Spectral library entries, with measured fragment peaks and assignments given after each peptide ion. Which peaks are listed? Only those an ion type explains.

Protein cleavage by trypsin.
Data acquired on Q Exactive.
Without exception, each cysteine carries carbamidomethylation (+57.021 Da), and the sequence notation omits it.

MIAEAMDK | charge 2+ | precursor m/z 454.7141
```text
185.13 [6] [internal IA]
201.09 [11] [internal AE]
217.14 [100] [a2]
245.13 [6] [b2]
262.14 [27] [y2]
272.12 [14] [internal AEA]
393.18 [10] [y3]
464.22 [16] [y4]
664.30 [48] [y6]
```
Est. probability: 99%